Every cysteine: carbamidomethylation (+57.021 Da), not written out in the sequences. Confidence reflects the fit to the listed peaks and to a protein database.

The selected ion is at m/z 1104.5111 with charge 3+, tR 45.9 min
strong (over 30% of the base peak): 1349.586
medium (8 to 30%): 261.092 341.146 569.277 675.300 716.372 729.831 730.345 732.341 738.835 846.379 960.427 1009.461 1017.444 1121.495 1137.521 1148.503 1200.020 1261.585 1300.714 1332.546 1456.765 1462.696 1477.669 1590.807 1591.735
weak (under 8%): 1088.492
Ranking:
  KDDIMLDEGMLQSLMELPDQYNYGMYAK	99%
Mods: none
Calculated mass: 3310.4906 Da
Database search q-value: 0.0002
Residues whose order the peaks leave open: K1-L6, D7-E8, Q12-S13, L14-M15, P18-D19, G24-K28
Peaks accounted for: {"1349.586": "y11", "1148.503": "b10", "732.341": "y6", "846.379": "y7", "1261.585": "b11", "569.277": "y5", "1462.696": "y12", "738.835": "b13^2", "716.372": "b6", "341.146": "b3-H2O", "1017.444": "b9", "1009.461": "y8", "1591.735": "y13", "960.427": "b8", "675.300": "y11^2", "729.831": "b13-H2O^2", "1332.546": "y11-NH3", "261.092": "internal ME", "1137.521": "y9"}

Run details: The sample: organism: Plasmodium falciparum; strain: NF54; extract: streptavidin pull-down of biotinylated proteins; method: nanoLC-MS/MS Orbitrap Exploris 480 DDA positive mode. Cleaved with trypsin. Frag. method: HCD.